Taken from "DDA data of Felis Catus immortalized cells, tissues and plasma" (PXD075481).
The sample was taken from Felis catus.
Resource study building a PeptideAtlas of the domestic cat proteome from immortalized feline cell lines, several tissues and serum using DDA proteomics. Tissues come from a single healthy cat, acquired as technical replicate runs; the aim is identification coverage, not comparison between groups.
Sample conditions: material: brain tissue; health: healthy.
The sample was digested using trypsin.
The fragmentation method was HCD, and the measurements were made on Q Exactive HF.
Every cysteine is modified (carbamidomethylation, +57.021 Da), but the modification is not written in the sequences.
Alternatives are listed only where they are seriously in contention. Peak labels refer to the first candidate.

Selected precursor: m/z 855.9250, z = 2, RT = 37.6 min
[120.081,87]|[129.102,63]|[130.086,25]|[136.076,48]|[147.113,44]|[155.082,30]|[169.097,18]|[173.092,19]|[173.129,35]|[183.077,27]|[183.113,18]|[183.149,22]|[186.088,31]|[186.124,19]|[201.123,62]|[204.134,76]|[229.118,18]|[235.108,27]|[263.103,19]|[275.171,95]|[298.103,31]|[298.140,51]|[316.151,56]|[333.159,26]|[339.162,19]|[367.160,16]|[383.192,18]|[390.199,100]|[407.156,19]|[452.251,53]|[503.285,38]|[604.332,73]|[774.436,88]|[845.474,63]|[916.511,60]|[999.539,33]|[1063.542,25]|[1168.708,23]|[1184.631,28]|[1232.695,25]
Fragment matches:
m/z 147.113: y1 +K
m/z 204.134: y2 +G
m/z 275.171: y3 +A
m/z 390.199: y4 +D
m/z 503.285: y5 +I
m/z 604.332: y6 +T
m/z 774.436: y8 +GL
m/z 845.474: y9 +A
m/z 916.511: y10 +A
m/z 1063.542: y11 +M(+15.99)
m/z 201.123: b2 +IS
m/z 316.151: b3 +D
m/z 129.102: y1-H2O
m/z 130.086: y1-NH3
m/z 186.124: y2-H2O
m/z 1184.631: y13-CH4SO
m/z 183.113: b2-H2O
m/z 298.140: b3-H2O
m/z 173.129: a2
m/z 186.088: int GQ
m/z 229.118: int ID
m/z 235.108: int DF-CO
m/z 263.103: int DF
m/z 333.159: int FGQ
m/z 407.156: int SDFG
m/z 120.081: Imm-F
Match: ISDFGQM(+15.99)AAGLTIDAGK (confident, 99%)
Molecular formula: C73H119N19O26S
Protein match: Microtubule-associated protein (MAP2, A0ABI7YUH5)